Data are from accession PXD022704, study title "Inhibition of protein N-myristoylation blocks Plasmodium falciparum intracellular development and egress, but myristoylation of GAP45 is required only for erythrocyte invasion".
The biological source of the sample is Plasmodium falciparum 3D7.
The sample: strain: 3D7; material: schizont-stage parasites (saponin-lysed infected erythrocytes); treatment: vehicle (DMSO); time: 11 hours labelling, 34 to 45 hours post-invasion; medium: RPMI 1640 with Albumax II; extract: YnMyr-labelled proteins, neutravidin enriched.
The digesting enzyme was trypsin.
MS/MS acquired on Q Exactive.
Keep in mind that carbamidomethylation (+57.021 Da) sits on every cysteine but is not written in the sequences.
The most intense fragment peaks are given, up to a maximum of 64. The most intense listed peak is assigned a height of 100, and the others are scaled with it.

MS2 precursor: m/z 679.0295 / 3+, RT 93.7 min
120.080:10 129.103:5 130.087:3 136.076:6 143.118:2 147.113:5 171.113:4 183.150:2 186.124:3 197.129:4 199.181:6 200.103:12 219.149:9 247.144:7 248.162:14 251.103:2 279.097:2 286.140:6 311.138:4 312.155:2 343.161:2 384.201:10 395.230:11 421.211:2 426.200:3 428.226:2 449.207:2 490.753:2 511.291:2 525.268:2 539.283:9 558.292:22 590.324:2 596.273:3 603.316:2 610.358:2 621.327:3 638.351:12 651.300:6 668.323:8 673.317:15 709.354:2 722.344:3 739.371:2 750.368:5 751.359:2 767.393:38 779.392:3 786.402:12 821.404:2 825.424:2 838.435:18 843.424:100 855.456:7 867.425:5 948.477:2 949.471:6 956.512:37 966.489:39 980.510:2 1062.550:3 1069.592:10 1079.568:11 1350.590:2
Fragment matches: Imm-F 120.080, y1-H2O 129.103, y1-NH3 130.087, Imm-Y 136.076, int IG-CO 143.118, y1 147.113, int IG 171.113, b2 197.129, int AQ 200.103, y2 248.162, int DY-CO 251.103, int DY 279.097, int GLD 286.140, int YF 311.138, int PVD 312.155, int DNL 343.161, y3 395.230, int PVDN 426.200, b5 525.268, int PVDNL 539.283, y4 558.292, y10-H2O++ 590.324, a6 610.358, b6-NH3 621.327, b6 638.351, int PVDNLE 668.323, y5 673.317, b7-NH3 750.368, b7 767.393, y6 786.402, b8-NH3 821.404, y7-H2O 825.424, b8 838.435, y7 843.424, b9-H2O 948.477, b9-NH3 949.471, y8 956.512, b9 966.489, b10-NH3 1062.550, y9 1069.592, b10 1079.568
Best match: VPVDNLEAQLIGLDYFTK
How sure: 99%
Elemental formula: C94H147N21O29; Precursor mass error: -0.3 ppm; Explained intensity: 84%; Bond coverage: 14 of 17; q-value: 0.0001; Taxon: Plasmodium falciparum; Stretches of unproven order: V1-P2, V3-N5